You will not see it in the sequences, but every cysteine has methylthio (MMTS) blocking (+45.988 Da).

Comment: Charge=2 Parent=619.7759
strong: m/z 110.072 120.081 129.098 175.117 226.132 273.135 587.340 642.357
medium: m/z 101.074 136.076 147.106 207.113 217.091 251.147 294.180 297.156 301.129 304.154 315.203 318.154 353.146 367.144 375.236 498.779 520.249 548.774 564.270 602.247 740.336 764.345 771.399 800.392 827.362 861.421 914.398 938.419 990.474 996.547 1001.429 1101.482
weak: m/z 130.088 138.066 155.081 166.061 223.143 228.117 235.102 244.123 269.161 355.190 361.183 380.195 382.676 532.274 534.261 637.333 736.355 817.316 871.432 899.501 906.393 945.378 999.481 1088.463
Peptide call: HYGEDSQQFK, almost certain
Mods: none
Molecular formula: C54H75N15O19
Theoretical neutral mass: 1237.5364 Da
Error: +0.7 ppm
Intensity explained: 29%
Residues whose order the peaks leave open: G3-D5, S6-Q7, F9-K10
Peak assignments: 110.07: immonium H, 120.08: immonium F, 130.09: y(1)-NH3, 136.08: immonium Y, 273.14: a(2), 294.18: y(2), 301.13: b(2), 637.33: y(5), 817.32: b(7), 938.42: y(8), 945.38: b(8), 1101.48: y(9)

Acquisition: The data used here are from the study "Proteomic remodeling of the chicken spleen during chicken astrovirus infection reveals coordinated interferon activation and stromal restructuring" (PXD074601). Sample origin: Gallus gallus. Experimental condition: strain: specific-pathogen-free White Leghorn; material: spleen; time: 4 days post-infection. Protease used: trypsin. Instrument = Q Exactive.